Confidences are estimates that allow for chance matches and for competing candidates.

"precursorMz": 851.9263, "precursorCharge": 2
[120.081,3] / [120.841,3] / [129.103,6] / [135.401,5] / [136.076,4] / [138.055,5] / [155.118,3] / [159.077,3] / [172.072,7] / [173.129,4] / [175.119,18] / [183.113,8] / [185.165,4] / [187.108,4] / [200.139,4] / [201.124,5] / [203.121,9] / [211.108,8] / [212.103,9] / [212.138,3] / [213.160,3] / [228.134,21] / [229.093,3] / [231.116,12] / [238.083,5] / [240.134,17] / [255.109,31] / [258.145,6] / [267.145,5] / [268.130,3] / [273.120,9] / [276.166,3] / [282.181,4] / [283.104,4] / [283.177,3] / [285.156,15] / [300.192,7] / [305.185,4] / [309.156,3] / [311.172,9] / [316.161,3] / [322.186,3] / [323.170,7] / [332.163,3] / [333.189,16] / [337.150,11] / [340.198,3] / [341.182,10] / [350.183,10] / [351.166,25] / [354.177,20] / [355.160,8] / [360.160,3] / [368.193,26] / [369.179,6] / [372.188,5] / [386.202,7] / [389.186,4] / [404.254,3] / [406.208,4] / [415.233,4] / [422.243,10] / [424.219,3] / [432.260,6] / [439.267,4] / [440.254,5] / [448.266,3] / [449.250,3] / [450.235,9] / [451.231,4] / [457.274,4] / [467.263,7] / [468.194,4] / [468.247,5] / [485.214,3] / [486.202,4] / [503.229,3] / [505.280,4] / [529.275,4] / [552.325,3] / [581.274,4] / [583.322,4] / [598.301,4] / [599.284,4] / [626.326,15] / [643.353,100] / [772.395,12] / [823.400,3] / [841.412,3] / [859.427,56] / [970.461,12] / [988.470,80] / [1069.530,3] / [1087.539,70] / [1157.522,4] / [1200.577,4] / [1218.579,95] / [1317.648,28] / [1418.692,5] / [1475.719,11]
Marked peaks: 159.077 is int. GT, 172.072 is int. NG, 173.129 is int. TV-CO, 175.119 is y1, 183.113 is int. TV-H2O, 200.139 is a2, 201.124 is int. TV, 203.121 is int. VM-CO, 211.108 is b2-NH3, 212.103 is int. PN, 228.134 is b2, 231.116 is int. VM, 240.134 is int. GTV-H2O, 255.109 is int. NGT-H2O, 258.145 is int. GTV, 267.145 is b3-H2O, 268.130 is b3-NH3, 273.120 is int. NGT, 276.166 is y2, 285.156 is b3, 311.172 is int. PNV, 316.161 is y3-NH3, 332.163 is int. TVM, 333.189 is y3, 360.160 is int. MVE, 368.193 is b4-H2O, 369.179 is b4-NH3, 372.188 is int. NGTV, 386.202 is b4, 389.186 is int. GTVM, 415.233 is y4-NH3, 432.260 is y4, 467.263 is b5-H2O, 468.247 is b5-NH3, 529.275 is y5-NH3, 598.301 is b6-H2O, 599.284 is b6-NH3, 626.326 is y6-NH3, 643.353 is y6, 772.395 is y7, 841.412 is y8-H2O, 859.427 is y8, 970.461 is y9-H2O, 988.470 is y9, 1069.530 is y10-H2O, 1087.539 is y10, 1200.577 is y11-H2O, 1218.579 is y11, 1317.648 is y12, 1418.692 is y13, 1475.719 is y14
Match: LNGTVMVESEPNVGTR
Certainty: 0.99
Mods: none
Monoisotopic mass: 1701.8356 Da
Error: +1.4 ppm
Intensity explained: 75%
Backbone bonds with an ion: 13 of 15
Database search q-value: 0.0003
Taxon: Treponema denticola
Observed mass: 1701.838 Da
Order not shown by the fragments: L1-N2, P11-N12

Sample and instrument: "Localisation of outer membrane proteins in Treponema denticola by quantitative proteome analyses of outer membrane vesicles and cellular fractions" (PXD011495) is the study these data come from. Derived from Treponema denticola ATCC 35405. Experimental condition: strain: ATCC 35405. The peptides result from digestion with trypsin. The spectra come from Q Exactive, and fragmentation was by HCD.